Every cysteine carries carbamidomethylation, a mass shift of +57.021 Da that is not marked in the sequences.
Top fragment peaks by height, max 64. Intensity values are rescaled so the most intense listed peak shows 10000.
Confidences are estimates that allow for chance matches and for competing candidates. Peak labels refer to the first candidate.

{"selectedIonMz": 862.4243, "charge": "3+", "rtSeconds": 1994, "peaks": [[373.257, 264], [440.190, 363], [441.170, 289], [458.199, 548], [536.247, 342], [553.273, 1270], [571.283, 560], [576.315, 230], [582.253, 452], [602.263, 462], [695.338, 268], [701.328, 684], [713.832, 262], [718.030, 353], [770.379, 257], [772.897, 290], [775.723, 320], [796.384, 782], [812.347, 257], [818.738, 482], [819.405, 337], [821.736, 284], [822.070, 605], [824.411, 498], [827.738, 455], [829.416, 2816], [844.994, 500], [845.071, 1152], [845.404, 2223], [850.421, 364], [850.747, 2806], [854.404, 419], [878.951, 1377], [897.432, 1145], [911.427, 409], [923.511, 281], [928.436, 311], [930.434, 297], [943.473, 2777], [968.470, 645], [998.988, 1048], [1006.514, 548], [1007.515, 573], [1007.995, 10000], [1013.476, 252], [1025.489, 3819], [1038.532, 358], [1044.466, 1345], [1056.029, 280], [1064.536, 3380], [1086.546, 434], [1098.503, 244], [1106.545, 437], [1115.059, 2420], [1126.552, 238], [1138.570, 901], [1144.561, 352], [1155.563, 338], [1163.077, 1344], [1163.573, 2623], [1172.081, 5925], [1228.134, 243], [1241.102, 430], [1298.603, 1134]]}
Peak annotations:
373.26  y3
440.19  b4-H2O
441.17  b4-NH3
458.20  b4
553.27  b5-H2O
571.28  b5
576.32  y10^2
812.35  b7-NH3
824.41  y21^3
829.42  y14^2
878.95  y15^2
923.51  y8
928.44  b8
943.47  y16^2
998.99  y17-H2O^2
1008.00  y17^2
1038.53  y9
1056.03  y18-NH3^2
1064.54  y18^2
1098.50  b19-NH3^2
1106.55  y19-NH3^2
1115.06  y19^2
1163.08  y20-H2O^2
1163.57  y20-NH3^2
1172.08  y20^2
Candidates, best first:
* NQNTIEEVNQTYIDAHNIDVVR - high, 99%
Formula: C109H173N33O40 | Bond coverage: 12 of 21

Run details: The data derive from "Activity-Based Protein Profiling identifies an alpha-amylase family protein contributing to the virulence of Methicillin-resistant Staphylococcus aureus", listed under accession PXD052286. The sample derives from Staphylococcus aureus. The protease used was trypsin. Recorded with CID fragmentation (instrument: LTQ Orbitrap).